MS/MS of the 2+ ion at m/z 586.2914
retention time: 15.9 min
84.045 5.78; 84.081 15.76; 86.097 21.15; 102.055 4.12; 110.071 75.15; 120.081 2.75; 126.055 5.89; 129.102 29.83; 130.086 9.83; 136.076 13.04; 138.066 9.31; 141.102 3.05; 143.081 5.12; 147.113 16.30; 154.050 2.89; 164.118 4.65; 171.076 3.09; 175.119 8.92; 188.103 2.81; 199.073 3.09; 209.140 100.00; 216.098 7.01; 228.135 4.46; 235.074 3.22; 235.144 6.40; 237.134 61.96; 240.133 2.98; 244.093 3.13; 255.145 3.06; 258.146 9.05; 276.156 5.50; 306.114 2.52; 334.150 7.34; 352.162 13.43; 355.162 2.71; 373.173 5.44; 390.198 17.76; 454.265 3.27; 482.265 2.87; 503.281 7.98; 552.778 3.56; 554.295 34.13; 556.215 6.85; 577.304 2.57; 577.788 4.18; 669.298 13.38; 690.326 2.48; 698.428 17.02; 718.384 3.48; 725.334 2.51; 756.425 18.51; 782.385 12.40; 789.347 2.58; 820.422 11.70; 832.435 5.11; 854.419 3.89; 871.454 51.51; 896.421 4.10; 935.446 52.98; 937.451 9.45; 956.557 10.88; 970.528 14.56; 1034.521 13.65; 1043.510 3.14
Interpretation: HVN[Deamidated]GM[Oxidation]LLNEK
Estimated confidence: 99%
Next best: none in contention
Elemental formula: C49H82N14O17S | Backbone bonds with an ion: 8 of 9 | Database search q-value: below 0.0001 | Protein: Polyadenylate-binding protein (SMACR_03445, A0A8S8ZXM2) | Protein's organism: Sordaria macrospora | Stretches of unproven order: G4-M5
Labelled peaks:
- a2, 209.140
- H immonium, 110.071
- b2, 237.134
- y8, 935.446
- y8-CH4SO, 871.454
- parent-CH4SO²⁺, 554.295
- y1-H2O, 129.102
- L/I immonium, 86.097
- y7-CH4SO, 756.425
- y3, 390.198
- y1, 147.113
- K-NH3 immonium, 84.081
- y9, 1034.521
- b3, 352.162
- b6, 669.298
- b7, 782.385
- y7, 820.422
- y1-NH3, 130.086
- y2-H2O, 258.146
- y4, 503.281
- b3-H2O, 334.150
- int NE-CO, 216.098
- b5, 556.215
- E-H2O immonium, 84.045
- y2, 276.156
- y3-NH3, 373.173
- b8-CH4SO, 832.435
- int LN, 228.135
- parent-NH3²⁺, 577.788
- E immonium, 102.055
- b8, 896.421
- b7-CH4SO, 718.384
- int NE, 244.093

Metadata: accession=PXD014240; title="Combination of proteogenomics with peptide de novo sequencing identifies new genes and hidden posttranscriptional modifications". Sample origin: Sordaria macrospora. Recorded for this sample: strain: R19027 (wild type); genotype: wild type; genome: PRJNA391581; material: mycelium; time: 7 days; medium: BMM liquid medium; method: trypsin digestion, pH 8. The proteins had been digested by trypsin.